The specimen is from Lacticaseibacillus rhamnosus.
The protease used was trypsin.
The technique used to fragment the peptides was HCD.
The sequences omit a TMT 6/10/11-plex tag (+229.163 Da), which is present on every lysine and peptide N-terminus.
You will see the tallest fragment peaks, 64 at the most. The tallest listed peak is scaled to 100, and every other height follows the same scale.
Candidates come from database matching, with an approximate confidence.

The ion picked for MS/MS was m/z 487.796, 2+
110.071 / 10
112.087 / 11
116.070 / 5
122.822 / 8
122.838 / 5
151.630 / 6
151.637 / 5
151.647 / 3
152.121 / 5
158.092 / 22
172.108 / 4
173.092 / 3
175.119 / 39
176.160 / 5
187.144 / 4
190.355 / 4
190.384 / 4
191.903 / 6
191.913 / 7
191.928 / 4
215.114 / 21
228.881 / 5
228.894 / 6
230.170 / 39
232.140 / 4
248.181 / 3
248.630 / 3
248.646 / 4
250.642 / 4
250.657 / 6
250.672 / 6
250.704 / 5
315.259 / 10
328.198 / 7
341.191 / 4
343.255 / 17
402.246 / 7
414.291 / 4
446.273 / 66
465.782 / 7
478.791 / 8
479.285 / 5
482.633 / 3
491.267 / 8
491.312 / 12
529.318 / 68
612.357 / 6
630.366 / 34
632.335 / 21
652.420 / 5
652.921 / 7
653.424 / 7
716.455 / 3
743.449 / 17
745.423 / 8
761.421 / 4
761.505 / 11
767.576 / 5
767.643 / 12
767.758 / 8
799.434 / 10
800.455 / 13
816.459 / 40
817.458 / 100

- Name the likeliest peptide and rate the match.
  LADTLGR [0.98]

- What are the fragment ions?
  529.318 = b3, 446.273 = y4, 175.119 = y1, 230.170 = whole tag, 630.366 = b4, 158.092 = y1-NH3, 215.114 = y2-NH3, 632.335 = y6, 343.255 = b1, 743.449 = b5, 112.087 = Imm-R-NH3, 315.259 = a1, 478.791 = precursor-H2O++, 328.198 = y3-NH3, 612.357 = b4-H2O, 479.285 = precursor-NH3++, 414.291 = b2, 232.140 = y2

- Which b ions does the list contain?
  b1, b2, b3, b4 and b5.

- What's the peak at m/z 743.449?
  The ion at m/z 743.449 is b5, corresponding to the first 5 residues (LADTL), charge 1+.

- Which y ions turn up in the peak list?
  y1, y2, y4 and y6.

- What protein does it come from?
  MFS transporter (BWR10_00970, A0AAC9M0C4), residues 69 to 75 (shared; other genes: 2).